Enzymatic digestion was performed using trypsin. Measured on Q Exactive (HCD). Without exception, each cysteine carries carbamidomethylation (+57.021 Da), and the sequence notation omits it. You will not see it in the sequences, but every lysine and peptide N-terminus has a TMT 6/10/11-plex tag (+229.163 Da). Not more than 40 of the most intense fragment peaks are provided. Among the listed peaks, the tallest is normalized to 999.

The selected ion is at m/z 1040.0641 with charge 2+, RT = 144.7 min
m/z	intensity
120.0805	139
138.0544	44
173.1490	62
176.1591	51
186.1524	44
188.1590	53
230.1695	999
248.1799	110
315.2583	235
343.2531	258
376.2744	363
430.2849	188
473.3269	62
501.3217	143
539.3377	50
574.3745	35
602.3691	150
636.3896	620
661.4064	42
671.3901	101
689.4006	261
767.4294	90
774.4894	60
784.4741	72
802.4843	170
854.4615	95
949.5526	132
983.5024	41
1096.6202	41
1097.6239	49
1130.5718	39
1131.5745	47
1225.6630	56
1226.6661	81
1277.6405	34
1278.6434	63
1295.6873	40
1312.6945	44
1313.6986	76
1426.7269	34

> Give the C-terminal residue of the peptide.
Lysine, K.

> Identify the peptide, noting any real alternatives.
ISATSIFFESMPYK
Confidence: confident, 99%

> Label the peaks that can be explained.
120.08 (immonium F), 230.17 (cleaved tag), 315.26 (a1), 343.25 (b1), 376.27 (y1), 430.28 (b2), 473.33 (a3), 501.32 (b3), 539.34 (y2), 574.37 (a4), 602.37 (b4), 636.39 (y3), 661.41 (a5), 671.39 (b5-H2O), 689.40 (b5), 767.43 (y4), 774.49 (a6), 784.47 (b6-H2O), 802.48 (b6), 854.46 (y5), 949.55 (b7), 983.50 (y6), 1096.62 (b8), 1097.62 (b8 13C), 1130.57 (y7), 1131.57 (y7 13C), 1225.66 (b9), 1226.67 (b9 13C), 1277.64 (y8), 1312.69 (b10)

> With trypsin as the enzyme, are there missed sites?
The peptide contains none.

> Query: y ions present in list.
y1, y2, y3, y4, y5, y6, y7 and y8.

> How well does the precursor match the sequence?
The calculated value is m/z 1040.0655, and the resulting error is -1.3 ppm.